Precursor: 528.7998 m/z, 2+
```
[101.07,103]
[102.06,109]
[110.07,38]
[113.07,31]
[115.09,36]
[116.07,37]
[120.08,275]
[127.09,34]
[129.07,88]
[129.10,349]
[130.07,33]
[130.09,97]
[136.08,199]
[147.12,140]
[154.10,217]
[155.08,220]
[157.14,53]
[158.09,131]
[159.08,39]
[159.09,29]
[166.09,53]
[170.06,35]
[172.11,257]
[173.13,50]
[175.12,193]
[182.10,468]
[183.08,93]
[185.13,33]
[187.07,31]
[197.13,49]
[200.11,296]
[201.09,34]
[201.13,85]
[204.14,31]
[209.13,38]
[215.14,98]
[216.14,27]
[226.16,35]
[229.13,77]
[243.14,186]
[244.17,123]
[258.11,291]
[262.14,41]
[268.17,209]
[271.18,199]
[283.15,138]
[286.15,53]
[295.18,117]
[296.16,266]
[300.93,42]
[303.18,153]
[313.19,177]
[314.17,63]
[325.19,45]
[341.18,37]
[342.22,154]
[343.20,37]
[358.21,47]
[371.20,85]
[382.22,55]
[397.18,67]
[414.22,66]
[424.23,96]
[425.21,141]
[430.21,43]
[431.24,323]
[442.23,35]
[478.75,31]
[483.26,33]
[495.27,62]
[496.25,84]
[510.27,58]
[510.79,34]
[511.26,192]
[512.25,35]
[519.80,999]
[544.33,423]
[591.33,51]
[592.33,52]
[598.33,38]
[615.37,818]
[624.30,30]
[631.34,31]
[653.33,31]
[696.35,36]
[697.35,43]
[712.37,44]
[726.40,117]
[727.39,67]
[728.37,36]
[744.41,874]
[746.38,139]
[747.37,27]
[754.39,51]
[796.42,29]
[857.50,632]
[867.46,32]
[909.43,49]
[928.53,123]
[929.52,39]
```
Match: QAIEALQQR (confidence 99%)
Modified residues: none
Calculated mass: 1055.5724 Da
Mass error: +12.0 ppm
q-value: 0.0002
Observed mass: 1055.585 Da
Fragment matches: 519.80 precursor-H2O^2, 744.41 y6, 615.37 y5, 857.50 y7, 182.10 b2-H2O, 544.33 y4, 431.24 y3, 200.11 b2, 296.16 b3-NH3, 172.11 a2, 175.12 y1, 243.14 IE internal, 313.19 b3, 303.18 y2, 425.21 b4-NH3, 158.09 y1-NH3, 928.53 y8, 726.40 y6-H2O, 295.18 b3-H2O, 102.06 immonium E, 101.07 a1, 215.14 IE-CO internal, 424.23 b4-H2O, 183.08 b2-NH3, 496.25 b5-NH3, 727.39 y6-NH3, 414.22 y3-NH3, 495.27 b5-H2O, 286.15 y2-NH3, 157.14 AI-CO internal, 442.23 b4, 201.09 EA internal, 185.13 AI internal

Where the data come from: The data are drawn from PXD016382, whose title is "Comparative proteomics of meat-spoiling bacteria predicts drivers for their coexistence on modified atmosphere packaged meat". Conditions of this sample: material: bacterial cells; medium: meat simulation medium; time: exponential growth phase. The proteins underwent trypsin digestion. Fragmentation by HCD; spectra measured on Q Exactive HF-X.